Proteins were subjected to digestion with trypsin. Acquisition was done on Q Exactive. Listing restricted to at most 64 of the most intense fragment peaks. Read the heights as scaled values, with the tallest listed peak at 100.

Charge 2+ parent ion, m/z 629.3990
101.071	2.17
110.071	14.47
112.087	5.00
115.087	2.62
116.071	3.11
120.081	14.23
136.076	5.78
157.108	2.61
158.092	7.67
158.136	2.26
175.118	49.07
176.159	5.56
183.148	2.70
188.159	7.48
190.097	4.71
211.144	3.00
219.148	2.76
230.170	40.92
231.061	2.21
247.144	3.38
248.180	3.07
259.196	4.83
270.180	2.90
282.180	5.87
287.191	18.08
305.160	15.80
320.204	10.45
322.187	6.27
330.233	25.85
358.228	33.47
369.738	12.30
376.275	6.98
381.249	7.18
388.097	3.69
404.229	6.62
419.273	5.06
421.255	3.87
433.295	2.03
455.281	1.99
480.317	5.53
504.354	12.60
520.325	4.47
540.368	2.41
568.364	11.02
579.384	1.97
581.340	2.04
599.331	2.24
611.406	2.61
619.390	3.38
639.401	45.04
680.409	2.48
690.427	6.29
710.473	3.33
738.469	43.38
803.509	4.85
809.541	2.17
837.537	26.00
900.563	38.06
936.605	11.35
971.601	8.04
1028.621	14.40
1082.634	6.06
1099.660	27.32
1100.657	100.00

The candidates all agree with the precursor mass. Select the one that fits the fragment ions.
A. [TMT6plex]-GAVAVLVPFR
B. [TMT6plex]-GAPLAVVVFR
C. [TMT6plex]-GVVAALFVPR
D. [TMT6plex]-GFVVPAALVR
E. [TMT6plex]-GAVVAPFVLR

Option B. How many b and y ions does each candidate match? 7 for A, 17 for B, 3 for C, 3 for D and 5 for E.

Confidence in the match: 99%
Assigned peaks:
mz,ion
175.118,y1
639.401,b5
738.469,b6
230.170,whole tag
900.563,y8
358.228,b2
837.537,b7
330.233,a2
287.191,b1
305.160,y2-NH3
120.081,imm. F
936.605,b8
568.364,b4
971.601,y9
158.092,y1-NH3
381.249,internal PLAV
404.229,y3-NH3
690.427,y6
322.187,y2
282.180,internal APL
480.317,internal PLAVV
112.087,imm. R-NH3
803.509,y7
259.196,a1
520.325,y4
421.255,y3
619.390,y5
247.144,internal VF
710.473,a6
211.144,internal PL
270.180,internal AVV
219.148,internal VF-CO
183.148,internal PL-CO
157.108,y1-H2O
611.406,a5
540.368,a4
809.541,a7
455.281,b3
579.384,internal PLAVVV